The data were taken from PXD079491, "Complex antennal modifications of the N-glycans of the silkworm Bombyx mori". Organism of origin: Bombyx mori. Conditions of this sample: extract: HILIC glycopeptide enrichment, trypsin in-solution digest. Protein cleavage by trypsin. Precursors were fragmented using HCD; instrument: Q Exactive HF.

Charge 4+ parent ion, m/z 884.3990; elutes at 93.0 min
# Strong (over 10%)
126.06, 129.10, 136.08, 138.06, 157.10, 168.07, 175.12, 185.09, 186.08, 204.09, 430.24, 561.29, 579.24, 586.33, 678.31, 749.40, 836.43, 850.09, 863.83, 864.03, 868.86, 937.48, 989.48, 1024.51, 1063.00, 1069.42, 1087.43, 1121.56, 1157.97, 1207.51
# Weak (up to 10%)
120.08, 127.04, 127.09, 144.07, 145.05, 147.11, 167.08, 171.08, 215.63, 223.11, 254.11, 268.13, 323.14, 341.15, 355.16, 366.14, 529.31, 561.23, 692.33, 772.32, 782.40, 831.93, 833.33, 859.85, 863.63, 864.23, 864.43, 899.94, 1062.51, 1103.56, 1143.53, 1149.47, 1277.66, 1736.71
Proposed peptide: EEASSSSHGGSAPSSSYGAPSSSYGVPSTSYGVPSAR (confidence 0.90)
PTMs: none
Chemical formula: C147H220N42O60
Error: +6.0 ppm
Intensity explained: 60%
Backbone bonds with an ion: 13 of 36
Species: Bombyx mori
Observed mass: 3533.567 Da
Residues whose order the peaks leave open: E1-A12, P13-A19, P20-Y24, P34-A36
Explained peaks:
  175.12 y(1)
  430.24 y(4)
  215.63 y(4)^2
  529.31 y(5)
  586.33 y(6)
  749.40 y(7)
  836.43 y(8)
  937.48 y(9)
  1024.51 y(10)
  1121.56 y(11)
  561.29 y(11)^2
  1277.66 y(13)
  899.94 y(18)^2
  1087.43 b(12)
  1736.71 b(19)
  868.86 b(19)^2
  1157.97 b(25)^2
  1207.51 b(26)^2
  1103.56 y(11)-18
  1069.42 b(12)-18
  859.85 b(19)-18^2
  129.10 GV-28 internal
  157.10 GV internal
  167.08 PS-18 internal
  185.09 PS internal
  579.24 PSSSYG internal
  136.08 immonium Y